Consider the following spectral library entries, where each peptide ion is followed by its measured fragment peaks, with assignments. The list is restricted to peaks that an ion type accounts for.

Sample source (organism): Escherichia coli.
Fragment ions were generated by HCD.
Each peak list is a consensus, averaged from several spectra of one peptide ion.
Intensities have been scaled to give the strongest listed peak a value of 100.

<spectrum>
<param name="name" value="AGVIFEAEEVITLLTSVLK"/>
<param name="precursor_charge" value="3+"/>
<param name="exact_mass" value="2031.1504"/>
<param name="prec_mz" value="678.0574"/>
<moz>147.114 228.136 260.199 261.161 277.120 313.225 341.221 348.158 359.269 446.301 488.290 547.349 617.333 660.434 688.373 773.519 817.415 874.567 946.458 987.652 1045.526 1086.722</moz>
<rel_int>13.9 57.8 21.4 7.9 14.6 16.9 16.7 11.2 9.0 26.2 8.2 53.8 12.6 85.5 9.6 46.8 14.4 100.0 42.4 43.1 24.5 11.2</rel_int>
<ion>"y1" "b3" "y2" "internal IF" "internal FE" "a4" "b4" "internal FEA" "y3" "y4" "b5" "y5" "b6" "y6" "b7" "y7" "b8" "y8" "b9" "y9" "b10" "y10"</ion>
</spectrum>
Reliability: confident